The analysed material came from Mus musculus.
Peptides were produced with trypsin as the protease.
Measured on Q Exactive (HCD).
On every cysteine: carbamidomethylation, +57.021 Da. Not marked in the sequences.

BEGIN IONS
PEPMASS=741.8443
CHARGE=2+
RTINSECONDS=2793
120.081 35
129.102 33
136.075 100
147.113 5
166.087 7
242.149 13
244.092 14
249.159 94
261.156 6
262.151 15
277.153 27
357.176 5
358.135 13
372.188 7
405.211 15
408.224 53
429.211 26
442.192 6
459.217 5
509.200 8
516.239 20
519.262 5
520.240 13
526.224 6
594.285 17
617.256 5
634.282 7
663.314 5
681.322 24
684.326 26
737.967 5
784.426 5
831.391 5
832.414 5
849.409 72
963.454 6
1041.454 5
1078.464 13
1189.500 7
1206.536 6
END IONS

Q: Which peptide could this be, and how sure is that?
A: YLQDNPASGEK(gg)F, probability 99%

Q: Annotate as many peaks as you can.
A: {"120.081": "immonium F", "136.075": "immonium Y", "166.087": "y1", "242.149": "int(LQ)", "244.092": "int(QD)", "249.159": "a2", "277.153": "b2", "357.176": "int(LQD)", "358.135": "int(QDN)", "372.188": "int(EK(gg))", "405.211": "b3", "408.224": "y2", "429.211": "int(GEK(gg))", "442.192": "int(PASGE)", "516.239": "int(SGEK(gg))", "519.262": "y3-H2O", "520.240": "b4", "594.285": "y4", "617.256": "b5-NH3", "634.282": "b5", "663.314": "y5-H2O", "681.322": "y5", "684.326": "int(PASGEK(gg))", "831.391": "y7-H2O", "849.409": "y7", "963.454": "y8", "1078.464": "y9", "1189.500": "y10-NH3", "1206.536": "y10"}

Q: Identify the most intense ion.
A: m/z 136.075, ion immonium Y, the immonium ion of tyrosine.

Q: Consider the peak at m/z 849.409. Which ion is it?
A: Identity of m/z 849.409: y7 - the last 7 residues (PASGEKF), charge 1+.

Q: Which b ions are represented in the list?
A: b2, b3, b4 and b5.

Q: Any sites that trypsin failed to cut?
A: Count: 0.